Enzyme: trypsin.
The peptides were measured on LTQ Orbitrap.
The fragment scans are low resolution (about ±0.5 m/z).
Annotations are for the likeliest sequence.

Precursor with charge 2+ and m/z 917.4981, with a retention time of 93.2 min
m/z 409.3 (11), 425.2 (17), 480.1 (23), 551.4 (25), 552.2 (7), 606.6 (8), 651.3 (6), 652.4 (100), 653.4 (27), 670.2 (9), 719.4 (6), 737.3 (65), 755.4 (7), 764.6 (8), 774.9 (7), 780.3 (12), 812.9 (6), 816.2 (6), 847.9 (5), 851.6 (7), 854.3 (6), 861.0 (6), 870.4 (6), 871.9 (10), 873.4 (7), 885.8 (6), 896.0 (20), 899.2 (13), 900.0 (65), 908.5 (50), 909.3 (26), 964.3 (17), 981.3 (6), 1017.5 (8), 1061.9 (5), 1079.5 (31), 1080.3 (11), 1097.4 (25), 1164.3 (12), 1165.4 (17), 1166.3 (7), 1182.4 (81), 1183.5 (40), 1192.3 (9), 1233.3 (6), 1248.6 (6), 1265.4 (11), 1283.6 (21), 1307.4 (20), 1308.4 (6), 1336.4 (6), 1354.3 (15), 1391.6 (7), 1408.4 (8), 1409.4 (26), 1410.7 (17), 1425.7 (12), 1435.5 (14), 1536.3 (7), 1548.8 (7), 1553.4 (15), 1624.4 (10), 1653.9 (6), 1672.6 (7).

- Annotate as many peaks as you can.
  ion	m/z
y4	409.3
y5	480.1
y6	551.4
y6 isotope	552.2
y7	737.3
b7	755.4
y14^2	774.9
y15-H2O^2	816.2
b8	870.4
p-H2O^2	908.5
y9	964.3
y10	1079.5
y10 isotope	1080.3
b10	1097.4
y11	1192.3
b11-H2O	1265.4
b11	1283.6
y12	1307.4
y12 isotope	1308.4
b12-H2O	1336.4
b12	1354.3
b13-NH3	1408.4
b13	1425.7
y13	1435.5
y14	1548.8
b15	1624.4

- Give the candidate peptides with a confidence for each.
  ALTLQDLDNIWAAQAGK(+6.02), very strong, 99%

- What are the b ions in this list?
  b7, b8, b10, b11, b12, b13 and b15.

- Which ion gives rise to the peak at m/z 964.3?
  It is y9 at m/z 964.3: the last 9 residues (NIWAAQAGK), charge 1+.

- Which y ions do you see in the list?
  y4, y5, y6, y7, y9, y10, y11, y12, y13 and y14.

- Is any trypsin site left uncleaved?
  No.